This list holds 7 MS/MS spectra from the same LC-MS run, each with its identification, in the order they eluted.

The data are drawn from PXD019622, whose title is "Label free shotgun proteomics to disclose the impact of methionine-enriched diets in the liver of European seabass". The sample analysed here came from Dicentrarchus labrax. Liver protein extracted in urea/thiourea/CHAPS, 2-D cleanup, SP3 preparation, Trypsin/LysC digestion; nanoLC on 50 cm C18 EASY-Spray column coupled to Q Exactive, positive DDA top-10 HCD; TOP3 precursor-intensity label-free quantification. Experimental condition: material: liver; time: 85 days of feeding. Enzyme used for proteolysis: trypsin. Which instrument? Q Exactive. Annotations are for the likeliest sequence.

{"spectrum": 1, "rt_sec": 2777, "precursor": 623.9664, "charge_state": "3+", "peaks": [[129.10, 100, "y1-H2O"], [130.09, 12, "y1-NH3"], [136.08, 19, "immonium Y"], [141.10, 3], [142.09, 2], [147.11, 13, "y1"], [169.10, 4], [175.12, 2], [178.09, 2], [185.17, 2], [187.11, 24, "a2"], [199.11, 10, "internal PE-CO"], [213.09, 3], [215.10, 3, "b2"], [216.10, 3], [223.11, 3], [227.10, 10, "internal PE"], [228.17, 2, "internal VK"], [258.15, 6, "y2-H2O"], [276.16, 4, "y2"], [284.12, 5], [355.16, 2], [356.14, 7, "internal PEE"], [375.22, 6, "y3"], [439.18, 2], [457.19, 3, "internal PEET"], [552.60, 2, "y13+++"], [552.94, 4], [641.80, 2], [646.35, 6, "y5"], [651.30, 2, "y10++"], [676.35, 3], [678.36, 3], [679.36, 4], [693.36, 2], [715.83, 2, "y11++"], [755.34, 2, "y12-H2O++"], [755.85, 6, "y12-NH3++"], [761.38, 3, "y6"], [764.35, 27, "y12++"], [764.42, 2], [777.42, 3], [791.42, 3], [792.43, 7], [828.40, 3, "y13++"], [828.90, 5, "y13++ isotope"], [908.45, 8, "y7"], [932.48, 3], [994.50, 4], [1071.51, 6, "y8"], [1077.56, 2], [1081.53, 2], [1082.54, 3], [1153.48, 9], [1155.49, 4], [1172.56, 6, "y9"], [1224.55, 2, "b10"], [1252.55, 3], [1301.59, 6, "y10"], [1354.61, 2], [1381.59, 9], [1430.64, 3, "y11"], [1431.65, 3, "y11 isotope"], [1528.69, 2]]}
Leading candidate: DVKPEETYFDRDVEK
Chance of being right: 99%
Could also be: nothing close
Elemental formula: C82H124N20O30
Precursor mass error: -1.0 ppm
Order not fixed by the main ion series: D1-V2, R11-D12

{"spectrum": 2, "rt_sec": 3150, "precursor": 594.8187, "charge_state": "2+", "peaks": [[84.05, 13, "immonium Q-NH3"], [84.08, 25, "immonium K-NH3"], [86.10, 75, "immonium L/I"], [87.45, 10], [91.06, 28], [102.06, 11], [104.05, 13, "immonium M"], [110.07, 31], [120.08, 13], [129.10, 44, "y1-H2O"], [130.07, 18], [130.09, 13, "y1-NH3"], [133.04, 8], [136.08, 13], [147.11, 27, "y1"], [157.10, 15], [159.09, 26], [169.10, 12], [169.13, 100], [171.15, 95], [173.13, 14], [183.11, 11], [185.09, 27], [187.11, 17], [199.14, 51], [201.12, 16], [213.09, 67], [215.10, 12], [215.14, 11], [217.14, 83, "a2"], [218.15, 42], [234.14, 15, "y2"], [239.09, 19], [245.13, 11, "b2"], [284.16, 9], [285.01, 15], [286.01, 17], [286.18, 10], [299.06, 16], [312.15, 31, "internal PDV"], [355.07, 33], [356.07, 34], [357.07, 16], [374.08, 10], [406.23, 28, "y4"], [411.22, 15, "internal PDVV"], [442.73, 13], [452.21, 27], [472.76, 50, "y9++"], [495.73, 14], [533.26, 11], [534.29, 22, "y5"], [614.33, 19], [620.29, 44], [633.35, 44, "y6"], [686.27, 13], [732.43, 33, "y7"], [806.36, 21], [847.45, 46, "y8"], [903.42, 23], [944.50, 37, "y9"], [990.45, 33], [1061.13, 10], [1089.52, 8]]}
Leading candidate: LMPDVVQTASK
Chance of being right: 99%
Could also be: nothing close
Elemental formula: C51H89N13O17S
Precursor mass error: +0.7 ppm
Order not fixed by the main ion series: L1-M2, T8-A9

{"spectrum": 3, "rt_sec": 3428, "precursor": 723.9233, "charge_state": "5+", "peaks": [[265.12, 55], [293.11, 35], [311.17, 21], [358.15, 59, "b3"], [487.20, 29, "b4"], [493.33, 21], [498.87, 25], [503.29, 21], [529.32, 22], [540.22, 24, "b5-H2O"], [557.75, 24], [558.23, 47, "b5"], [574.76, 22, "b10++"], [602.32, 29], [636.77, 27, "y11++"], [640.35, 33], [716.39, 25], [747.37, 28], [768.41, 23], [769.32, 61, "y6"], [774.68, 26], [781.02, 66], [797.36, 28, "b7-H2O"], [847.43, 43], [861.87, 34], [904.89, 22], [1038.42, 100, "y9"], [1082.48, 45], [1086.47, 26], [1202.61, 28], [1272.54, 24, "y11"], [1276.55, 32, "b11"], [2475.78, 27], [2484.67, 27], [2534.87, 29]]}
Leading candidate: GHYEAKEEGFQPGGASLHSIM[+15.9949]TPHGPDGEC[+57.0215]FEK
Chance of being right: 90%
Could also be: nothing close
Elemental formula: C156H227N43O53S2
Precursor mass error: -0.8 ppm
Order not fixed by the main ion series: G1-Y3, K6-F10, P12-T22, P23-H24, G25-D27, G28-K33

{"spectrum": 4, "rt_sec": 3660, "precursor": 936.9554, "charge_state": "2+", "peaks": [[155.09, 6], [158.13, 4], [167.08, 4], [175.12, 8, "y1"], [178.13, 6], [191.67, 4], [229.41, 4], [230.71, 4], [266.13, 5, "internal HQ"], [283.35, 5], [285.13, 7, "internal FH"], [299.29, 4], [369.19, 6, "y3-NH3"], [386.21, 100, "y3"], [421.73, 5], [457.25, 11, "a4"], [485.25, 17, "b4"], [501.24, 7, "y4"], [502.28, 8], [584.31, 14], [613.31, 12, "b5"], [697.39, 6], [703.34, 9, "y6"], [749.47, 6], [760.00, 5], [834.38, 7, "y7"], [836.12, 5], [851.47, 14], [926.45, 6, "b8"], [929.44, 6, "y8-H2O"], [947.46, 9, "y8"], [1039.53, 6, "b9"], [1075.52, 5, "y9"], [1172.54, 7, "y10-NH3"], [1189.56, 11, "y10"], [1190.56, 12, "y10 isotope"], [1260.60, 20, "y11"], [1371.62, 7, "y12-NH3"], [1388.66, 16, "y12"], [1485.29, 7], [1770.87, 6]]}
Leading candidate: LSFHQANQLMTTDPNR
Chance of being right: 99%
Could also be: nothing close
Elemental formula: C79H125N25O26S
Precursor mass error: +0.8 ppm
Order not fixed by the main ion series: L1-H4, P14-N15

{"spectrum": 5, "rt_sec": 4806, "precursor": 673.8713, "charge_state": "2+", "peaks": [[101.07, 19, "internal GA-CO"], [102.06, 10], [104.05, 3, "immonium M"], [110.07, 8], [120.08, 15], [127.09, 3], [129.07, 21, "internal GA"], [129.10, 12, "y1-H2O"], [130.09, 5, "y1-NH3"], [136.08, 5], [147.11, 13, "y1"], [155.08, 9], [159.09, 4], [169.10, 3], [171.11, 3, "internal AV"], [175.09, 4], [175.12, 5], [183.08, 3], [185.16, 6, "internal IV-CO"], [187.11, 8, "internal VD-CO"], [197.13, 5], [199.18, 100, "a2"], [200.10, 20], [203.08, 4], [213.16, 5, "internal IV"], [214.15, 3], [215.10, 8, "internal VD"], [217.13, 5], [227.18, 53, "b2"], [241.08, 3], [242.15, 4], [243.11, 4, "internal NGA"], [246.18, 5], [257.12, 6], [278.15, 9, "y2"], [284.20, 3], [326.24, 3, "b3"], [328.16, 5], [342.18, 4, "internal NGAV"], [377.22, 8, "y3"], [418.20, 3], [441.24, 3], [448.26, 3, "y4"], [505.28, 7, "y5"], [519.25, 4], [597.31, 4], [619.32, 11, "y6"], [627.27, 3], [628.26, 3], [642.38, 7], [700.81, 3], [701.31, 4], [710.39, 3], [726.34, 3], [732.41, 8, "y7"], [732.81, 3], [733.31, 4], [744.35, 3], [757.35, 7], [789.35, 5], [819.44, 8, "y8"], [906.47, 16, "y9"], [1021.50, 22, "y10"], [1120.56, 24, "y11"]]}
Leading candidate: LIVDSSLNGAVMK
Chance of being right: 99%
Could also be: nothing close
Elemental formula: C58H103N15O19S
Precursor mass error: +0.4 ppm
Order not fixed by the main ion series: none

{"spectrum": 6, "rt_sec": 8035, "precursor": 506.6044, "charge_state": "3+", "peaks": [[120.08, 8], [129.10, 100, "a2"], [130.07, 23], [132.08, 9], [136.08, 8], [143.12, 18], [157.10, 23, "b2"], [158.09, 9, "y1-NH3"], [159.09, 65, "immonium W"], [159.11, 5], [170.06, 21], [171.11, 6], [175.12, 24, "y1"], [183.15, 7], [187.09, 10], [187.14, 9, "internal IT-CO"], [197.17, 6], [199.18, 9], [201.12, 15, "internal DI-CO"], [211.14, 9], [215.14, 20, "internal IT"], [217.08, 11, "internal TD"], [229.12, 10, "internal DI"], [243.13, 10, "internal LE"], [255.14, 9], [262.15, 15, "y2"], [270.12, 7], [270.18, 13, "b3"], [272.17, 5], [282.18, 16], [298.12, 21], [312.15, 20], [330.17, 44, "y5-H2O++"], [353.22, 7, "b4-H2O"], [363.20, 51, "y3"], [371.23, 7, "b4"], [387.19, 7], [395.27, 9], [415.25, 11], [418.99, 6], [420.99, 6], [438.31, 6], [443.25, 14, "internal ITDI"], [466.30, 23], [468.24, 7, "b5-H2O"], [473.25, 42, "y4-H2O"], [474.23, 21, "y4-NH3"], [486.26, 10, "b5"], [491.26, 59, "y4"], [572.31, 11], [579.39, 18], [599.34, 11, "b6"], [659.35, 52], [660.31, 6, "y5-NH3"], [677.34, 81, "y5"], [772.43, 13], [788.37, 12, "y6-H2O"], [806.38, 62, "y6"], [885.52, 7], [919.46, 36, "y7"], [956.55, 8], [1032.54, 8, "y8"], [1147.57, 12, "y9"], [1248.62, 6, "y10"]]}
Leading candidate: GVITDILEWQTSR
Chance of being right: 99%
Could also be: nothing close
Elemental formula: C67H108N18O22
Precursor mass error: +1.9 ppm
Order not fixed by the main ion series: G1-V2

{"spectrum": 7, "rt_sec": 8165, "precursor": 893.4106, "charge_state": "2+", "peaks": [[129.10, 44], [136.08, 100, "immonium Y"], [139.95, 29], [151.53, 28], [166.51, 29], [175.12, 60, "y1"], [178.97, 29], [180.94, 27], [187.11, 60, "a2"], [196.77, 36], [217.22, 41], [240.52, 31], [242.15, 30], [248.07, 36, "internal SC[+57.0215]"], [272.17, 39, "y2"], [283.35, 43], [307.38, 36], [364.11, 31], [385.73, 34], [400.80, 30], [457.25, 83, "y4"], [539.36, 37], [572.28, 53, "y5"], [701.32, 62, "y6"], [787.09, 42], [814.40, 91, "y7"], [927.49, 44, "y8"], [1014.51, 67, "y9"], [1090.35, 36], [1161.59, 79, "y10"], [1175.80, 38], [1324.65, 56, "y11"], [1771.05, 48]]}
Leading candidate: DVSC[+57.0215]YFSLLEDGQPR
Chance of being right: 99%
Could also be: nothing close
Elemental formula: C77H116N20O27S
Precursor mass error: +1.5 ppm
Order not fixed by the main ion series: D1-C4, G12-Q13